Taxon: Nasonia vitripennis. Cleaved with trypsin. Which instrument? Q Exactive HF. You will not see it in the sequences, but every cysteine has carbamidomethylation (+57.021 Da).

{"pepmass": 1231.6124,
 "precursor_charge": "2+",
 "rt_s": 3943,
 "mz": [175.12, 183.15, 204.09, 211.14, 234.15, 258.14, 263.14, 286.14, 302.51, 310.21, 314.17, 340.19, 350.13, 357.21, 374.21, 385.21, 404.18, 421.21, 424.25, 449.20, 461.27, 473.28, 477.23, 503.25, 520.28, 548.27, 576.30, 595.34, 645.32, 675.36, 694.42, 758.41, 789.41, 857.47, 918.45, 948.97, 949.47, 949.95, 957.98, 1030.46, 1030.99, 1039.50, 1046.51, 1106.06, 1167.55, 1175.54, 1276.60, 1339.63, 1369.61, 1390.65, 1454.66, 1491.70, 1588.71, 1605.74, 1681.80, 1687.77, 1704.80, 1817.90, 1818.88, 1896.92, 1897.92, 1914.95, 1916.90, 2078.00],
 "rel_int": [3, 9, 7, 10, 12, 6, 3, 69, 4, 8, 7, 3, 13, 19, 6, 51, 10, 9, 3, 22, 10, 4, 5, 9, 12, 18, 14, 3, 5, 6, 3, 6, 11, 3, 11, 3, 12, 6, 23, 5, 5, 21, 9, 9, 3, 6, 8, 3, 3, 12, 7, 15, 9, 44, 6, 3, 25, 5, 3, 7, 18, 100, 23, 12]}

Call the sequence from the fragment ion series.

The precursor ion (m/z 1231.6124, charge 2+) has a neutral mass of 2461.210 Da.

Here is the y series, read from the C-terminus and starting from water plus a proton (19.018):
y2 234.15: +215.13 = a gap, perhaps K + S
y4 461.27: +227.12 = a gap, perhaps A + R, or L/I + N, or Q + V
y5 576.30: +115.03 = D
y6 675.36: +99.06 = V
y7 789.41: +114.05 = N
y8 918.45: +129.04 = E
y9 1046.51: +128.06 = Q
y10 1175.54: +129.03 = E
y11 1276.60: +101.06 = T
y12 1390.65: +114.05 = N
y13 1491.70: +101.05 = T
y14 1605.74: +114.04 = N
y15 1704.80: +99.06 = V
y16 1817.90: +113.10 = L/I
y17 1914.95: +97.05 = P
y18 2078.00: +163.05 = Y
Spacing between the final y ion and MH+: 384.22 = a gap that this step does not resolve

b-ion ladder, read starting at the N-terminus, from a single proton (1.007):
b 286.14: +285.13 = a gap, perhaps E + R, or V + W
b 385.21: +99.07 = V
b 548.27: +163.06 = Y
b 645.32: +97.05 = P
b 758.41: +113.09 = L/I
b 857.47: +99.06 = V

What the steps support is [gap 285.13]VYPLVNTNTEQENVD[gap 227.12][gap 215.13]; they leave the rest open. Read L as L or I.

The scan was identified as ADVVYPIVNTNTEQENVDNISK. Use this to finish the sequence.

285.13: ADV, 285.132 by calculation
227.12: NI, 227.127 by calculation
215.13: SK, 215.127 by calculation
Calculated mass 2461.197 Da; observed 2461.210 Da.

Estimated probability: 0.99
Peaks accounted for:
183.15,internal-PI-CO
211.14,internal-PI
234.15,y2
258.14,a3
263.14,internal-VY
286.14,b3
310.21,internal-PIV
314.17,internal-DVV
357.21,a4
374.21,internal-YPI
385.21,b4
424.25,internal-PIVN
461.27,y4
473.28,internal-VYPI
477.23,internal-DVVY
520.28,a5
548.27,b5
576.30,y5
645.32,b6
675.36,y6
758.41,b7
789.41,y7
857.47,b8
918.45,y8
948.97,y17-H2O++
949.47,y17-NH3++
957.98,y17++
1030.99,y18-NH3++
1039.50,y18++
1046.51,y9
1175.54,y10
1276.60,y11
1390.65,y12
1491.70,y13
1588.71,y14-NH3
1605.74,y14
1687.77,y15-NH3
1704.80,y15
1817.90,y16
1896.92,y17-H2O
1897.92,y17-NH3
1914.95,y17
2078.00,y18